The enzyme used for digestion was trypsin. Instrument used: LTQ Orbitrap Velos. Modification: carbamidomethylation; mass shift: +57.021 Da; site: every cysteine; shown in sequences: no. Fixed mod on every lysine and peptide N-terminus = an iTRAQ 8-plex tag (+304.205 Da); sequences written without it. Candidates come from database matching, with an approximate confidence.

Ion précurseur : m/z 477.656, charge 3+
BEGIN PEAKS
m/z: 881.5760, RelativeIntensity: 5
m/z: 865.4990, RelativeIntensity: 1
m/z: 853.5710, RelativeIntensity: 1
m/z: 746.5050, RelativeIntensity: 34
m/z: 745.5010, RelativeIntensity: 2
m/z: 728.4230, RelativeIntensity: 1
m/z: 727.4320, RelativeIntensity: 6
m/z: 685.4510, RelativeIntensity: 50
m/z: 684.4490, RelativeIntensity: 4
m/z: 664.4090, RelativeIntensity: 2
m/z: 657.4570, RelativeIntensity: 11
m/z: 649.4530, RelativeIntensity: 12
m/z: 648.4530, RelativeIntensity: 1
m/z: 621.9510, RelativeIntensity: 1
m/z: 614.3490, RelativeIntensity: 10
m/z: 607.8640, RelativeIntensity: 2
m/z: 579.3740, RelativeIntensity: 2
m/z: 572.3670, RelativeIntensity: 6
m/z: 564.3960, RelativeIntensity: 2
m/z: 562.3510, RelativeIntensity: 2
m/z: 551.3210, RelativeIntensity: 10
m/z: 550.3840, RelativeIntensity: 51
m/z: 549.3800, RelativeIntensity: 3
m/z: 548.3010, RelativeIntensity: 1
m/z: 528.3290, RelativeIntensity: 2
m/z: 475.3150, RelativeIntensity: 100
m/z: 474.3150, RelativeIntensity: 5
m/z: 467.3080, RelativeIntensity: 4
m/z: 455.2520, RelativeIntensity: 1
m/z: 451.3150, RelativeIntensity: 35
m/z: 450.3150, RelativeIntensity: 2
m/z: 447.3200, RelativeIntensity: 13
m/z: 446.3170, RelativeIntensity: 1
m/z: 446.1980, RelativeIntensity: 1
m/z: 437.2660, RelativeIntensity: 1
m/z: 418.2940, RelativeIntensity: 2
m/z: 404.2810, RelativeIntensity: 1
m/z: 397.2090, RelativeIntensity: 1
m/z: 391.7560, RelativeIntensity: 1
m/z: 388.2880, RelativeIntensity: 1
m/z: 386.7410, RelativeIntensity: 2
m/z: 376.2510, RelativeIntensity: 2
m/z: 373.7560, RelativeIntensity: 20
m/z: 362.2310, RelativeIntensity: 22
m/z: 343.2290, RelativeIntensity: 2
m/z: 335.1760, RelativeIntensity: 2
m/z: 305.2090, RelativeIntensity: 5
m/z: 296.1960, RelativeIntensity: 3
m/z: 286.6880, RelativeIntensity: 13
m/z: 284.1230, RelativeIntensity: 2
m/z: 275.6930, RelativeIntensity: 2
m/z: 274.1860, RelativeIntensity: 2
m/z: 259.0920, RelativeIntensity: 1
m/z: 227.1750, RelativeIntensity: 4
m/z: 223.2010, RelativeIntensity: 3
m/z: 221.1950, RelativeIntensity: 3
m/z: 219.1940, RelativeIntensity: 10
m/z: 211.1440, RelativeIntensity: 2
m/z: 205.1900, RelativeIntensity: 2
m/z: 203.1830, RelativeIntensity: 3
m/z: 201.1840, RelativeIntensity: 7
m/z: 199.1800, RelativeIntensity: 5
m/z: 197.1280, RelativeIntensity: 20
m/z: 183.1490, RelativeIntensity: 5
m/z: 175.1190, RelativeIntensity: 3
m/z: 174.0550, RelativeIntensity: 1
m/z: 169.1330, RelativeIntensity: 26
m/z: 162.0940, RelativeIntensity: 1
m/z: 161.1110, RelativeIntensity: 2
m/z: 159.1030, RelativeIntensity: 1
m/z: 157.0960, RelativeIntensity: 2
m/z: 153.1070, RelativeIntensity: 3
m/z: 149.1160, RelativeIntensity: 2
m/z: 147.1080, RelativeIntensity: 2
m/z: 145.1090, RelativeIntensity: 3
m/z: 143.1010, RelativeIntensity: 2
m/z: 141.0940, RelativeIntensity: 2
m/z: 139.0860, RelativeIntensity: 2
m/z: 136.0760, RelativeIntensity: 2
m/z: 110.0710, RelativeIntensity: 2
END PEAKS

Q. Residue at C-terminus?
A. Lysine (K)

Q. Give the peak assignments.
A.
y1 +K	451.3150
y2 +V	550.3840
y2++	275.6930
y3 +V	649.4530
y4 +P	746.5050
y4++	373.7560
b1 +G	362.2310
b2 +I	475.3150
b3 +P	572.3670
b4 +L	685.4510
b6 +PV	881.5760
a2	447.3200
a4	657.4570
a6	853.5710
internal-PV-CO	169.1330
internal-IP-CO	183.1490
internal-PV	197.1280
internal-IP	211.1440
internal-PVV	296.1960
tag ion	305.2090

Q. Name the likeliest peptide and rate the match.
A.
1) GIPLPVVK (99%)